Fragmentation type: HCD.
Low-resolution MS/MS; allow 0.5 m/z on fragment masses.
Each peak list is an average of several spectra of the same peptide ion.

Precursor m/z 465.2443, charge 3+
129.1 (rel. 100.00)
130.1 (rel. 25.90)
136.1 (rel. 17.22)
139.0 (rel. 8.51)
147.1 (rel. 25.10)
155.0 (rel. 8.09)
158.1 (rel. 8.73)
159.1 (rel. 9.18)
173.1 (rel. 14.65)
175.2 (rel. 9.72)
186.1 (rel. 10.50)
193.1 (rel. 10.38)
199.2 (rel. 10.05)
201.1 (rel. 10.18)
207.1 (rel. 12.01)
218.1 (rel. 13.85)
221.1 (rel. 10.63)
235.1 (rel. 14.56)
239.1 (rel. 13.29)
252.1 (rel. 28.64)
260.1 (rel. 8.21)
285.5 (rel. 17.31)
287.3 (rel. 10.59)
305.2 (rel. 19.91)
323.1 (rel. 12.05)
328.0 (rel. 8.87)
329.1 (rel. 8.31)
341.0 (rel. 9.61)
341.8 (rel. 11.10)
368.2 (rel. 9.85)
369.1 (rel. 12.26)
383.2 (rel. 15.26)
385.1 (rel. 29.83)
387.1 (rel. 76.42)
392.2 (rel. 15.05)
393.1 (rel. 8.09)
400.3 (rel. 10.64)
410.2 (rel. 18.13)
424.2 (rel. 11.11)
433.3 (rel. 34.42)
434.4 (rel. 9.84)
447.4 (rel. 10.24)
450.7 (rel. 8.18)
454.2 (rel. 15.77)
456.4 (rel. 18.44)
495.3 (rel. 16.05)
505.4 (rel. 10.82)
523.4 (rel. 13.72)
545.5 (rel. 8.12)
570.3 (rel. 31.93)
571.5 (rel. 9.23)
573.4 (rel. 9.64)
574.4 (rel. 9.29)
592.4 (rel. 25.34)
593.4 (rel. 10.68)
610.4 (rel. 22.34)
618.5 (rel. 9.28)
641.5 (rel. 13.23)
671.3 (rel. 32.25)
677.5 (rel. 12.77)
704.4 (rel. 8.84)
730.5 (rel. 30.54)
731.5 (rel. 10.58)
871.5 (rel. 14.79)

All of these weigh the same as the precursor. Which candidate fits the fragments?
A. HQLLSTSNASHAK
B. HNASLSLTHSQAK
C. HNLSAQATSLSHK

It's B: HNASLSLTHSQAK. Count the b and y ions that match: 3 for A, 14 for B and 6 for C.

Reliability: 99%
Assigned peaks:
129.1,y1-H2O+
147.1,y1+
218.1,y2+
235.1,b2-NH3+
252.1,b2+
323.1,b3+
392.2,b4-H2O+
410.2,b4+
433.3,y4+
434.4,y4+ isotope
495.3,a5+
523.4,b5+
570.3,y5+
571.5,y5+ isotope
610.4,b6+
671.3,y6+
871.5,y8+